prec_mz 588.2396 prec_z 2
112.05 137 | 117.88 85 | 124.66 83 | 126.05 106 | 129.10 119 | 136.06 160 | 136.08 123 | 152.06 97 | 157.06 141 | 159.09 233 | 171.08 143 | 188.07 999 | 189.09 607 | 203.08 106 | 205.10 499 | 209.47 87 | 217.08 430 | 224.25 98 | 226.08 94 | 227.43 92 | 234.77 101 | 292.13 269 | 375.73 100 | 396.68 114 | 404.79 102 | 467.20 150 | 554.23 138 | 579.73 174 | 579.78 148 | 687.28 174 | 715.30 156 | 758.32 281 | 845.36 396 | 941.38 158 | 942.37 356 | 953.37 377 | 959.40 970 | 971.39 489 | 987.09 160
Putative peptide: SENSAGHNSSW - 0.99
Mods: none
Error: +0.6 ppm
Intensity explained: 58%
Cleavages seen: 6 of 10
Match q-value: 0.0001
Species: Homo sapiens
Observed mass: 1174.465 Da
Residues the ladder does not order: S1-E2, G6-S9
Fragment ions: 159.09 is Imm-W | 189.09 is a2 | 205.10 is y1 | 217.08 is b2 | 292.13 is y2 | 579.73 is p-NH3++ | 687.28 is y6 | 758.32 is y7 | 845.36 is y8 | 941.38 is y9-H2O | 942.37 is y9-NH3 | 953.37 is b10-H2O | 959.40 is y9 | 971.39 is b10

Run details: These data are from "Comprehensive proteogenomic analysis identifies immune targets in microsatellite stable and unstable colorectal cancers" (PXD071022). The sample was sourced from Homo sapiens. Sample details: material: primary tumor tissue (sigmoid colon); clinical group: colon adenocarcinoma; extract: HLA class I peptides (W6/32 immunoprecipitation). Keep in mind that nobody digested this sample with a protease before measuring it. Instrument | Orbitrap Ascend.